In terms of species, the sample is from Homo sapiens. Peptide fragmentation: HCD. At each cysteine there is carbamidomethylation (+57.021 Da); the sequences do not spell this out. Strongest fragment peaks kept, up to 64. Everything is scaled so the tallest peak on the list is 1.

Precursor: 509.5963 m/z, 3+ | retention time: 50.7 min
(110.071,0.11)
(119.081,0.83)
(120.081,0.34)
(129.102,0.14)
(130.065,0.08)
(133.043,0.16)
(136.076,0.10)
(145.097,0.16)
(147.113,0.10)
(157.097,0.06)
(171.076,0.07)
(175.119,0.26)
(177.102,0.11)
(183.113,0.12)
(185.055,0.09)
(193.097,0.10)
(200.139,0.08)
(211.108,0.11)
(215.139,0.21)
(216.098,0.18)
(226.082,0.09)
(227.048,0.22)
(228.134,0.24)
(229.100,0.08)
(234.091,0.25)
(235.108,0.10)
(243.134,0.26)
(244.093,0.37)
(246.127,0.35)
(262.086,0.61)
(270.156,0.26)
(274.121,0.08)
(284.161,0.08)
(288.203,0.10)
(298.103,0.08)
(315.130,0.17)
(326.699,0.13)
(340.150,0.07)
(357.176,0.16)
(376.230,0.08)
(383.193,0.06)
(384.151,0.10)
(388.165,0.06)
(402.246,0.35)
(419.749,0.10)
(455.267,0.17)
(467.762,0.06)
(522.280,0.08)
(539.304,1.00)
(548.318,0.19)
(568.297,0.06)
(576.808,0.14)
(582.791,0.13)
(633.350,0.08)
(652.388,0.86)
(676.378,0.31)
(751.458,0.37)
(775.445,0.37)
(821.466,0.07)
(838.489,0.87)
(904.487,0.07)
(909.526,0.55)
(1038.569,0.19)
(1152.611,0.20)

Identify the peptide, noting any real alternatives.
TCLNEASVLHNLR [99%]

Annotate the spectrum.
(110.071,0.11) immonium H
(119.081,0.83) ?
(120.081,0.34) ?
(129.102,0.14) ?
(130.065,0.08) ?
(133.043,0.16) immonium C(cam)
(136.076,0.10) ?
(145.097,0.16) ?
(147.113,0.10) ?
(157.097,0.06) ?
(171.076,0.07) ?
(175.119,0.26) y1
(177.102,0.11) ?
(183.113,0.12) ?
(185.055,0.09) ?
(193.097,0.10) ?
(200.139,0.08) internal LN-CO
(211.108,0.11) ?
(215.139,0.21) ?
(216.098,0.18) internal NE-CO
(226.082,0.09) internal NE-H2O
(227.048,0.22) ?
(228.134,0.24) internal LN
(229.100,0.08) ?
(234.091,0.25) a2
(235.108,0.10) ?
(243.134,0.26) ?
(244.093,0.37) internal NE
(246.127,0.35) internal CL-CO
(262.086,0.61) b2
(270.156,0.26) y4 2+
(274.121,0.08) internal CL
(284.161,0.08) ?
(288.203,0.10) y2
(298.103,0.08) ?
(315.130,0.17) internal NEA
(326.699,0.13) y5 2+
(340.150,0.07) ?
(357.176,0.16) internal LNE
(376.230,0.08) y6 2+
(383.193,0.06) ?
(384.151,0.10) ?
(388.165,0.06) internal CLN
(402.246,0.35) y3
(419.749,0.10) y7 2+
(455.267,0.17) y8 2+
(467.762,0.06) ?
(522.280,0.08) y4-NH3
(539.304,1.00) y4
(548.318,0.19) ?
(568.297,0.06) y10-NH3 2+
(576.808,0.14) y10 2+
(582.791,0.13) ?
(633.350,0.08) y11 2+
(652.388,0.86) y5
(676.378,0.31) ?
(751.458,0.37) y6
(775.445,0.37) ?
(821.466,0.07) y7-NH3
(838.489,0.87) y7
(904.487,0.07) ?
(909.526,0.55) y8
(1038.569,0.19) y9
(1152.611,0.20) y10